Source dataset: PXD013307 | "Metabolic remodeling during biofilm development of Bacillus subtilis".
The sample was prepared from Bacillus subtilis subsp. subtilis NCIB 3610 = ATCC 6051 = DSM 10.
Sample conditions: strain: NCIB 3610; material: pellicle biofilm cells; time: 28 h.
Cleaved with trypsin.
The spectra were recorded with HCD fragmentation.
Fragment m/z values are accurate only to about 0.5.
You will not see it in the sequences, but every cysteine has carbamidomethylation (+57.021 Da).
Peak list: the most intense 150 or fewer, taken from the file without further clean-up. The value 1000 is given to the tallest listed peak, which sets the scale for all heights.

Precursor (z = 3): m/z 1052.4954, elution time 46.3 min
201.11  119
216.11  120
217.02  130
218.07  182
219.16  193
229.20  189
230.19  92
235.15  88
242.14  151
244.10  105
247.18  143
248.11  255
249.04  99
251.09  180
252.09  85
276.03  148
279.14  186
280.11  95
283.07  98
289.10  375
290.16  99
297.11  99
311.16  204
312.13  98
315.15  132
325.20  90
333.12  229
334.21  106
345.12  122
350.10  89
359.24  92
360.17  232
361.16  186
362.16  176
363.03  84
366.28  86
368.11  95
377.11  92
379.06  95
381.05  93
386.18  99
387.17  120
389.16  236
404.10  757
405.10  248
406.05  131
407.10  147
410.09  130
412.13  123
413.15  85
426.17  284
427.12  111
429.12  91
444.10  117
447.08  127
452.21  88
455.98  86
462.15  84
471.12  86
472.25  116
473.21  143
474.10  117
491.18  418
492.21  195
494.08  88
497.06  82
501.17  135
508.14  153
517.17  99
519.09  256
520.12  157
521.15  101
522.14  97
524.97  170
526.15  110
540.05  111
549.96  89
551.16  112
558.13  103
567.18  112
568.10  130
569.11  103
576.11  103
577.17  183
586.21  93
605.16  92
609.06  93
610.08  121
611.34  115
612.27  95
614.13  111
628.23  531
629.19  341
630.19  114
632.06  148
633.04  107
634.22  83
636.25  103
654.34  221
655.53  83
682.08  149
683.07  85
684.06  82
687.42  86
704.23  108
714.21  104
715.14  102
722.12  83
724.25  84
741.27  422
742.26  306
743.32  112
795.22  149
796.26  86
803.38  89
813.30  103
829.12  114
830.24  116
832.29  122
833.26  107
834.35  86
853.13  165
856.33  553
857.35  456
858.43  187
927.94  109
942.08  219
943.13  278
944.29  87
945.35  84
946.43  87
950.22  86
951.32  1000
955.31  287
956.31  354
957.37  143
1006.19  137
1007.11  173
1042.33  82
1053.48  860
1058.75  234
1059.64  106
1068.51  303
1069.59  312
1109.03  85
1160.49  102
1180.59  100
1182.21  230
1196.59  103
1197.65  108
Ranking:
  IDCGADYFVSQPVYSEQQLVDIHNETK (99%)
Calculated monoisotopic mass: 3154.4553 Da; Mass error: +2.9 ppm; Precursor neutral mass: 3154.464 Da; Residues the ladder does not order: I1-C3, G4-A5, D6-Y7, F8-Q17, L19-V20, T26-K27
Peak assignments: a2 201.11 | y2 248.11 | y3 377.11 | b3 389.16 | y4-H2O 473.21 | y4 491.18 | b5 517.17 | b6-H2O 614.13 | y5 628.23 | y6 741.27 | b7 795.22 | b7 isotope 796.26 | y7 856.33 | y9 1068.51 | y10 1196.59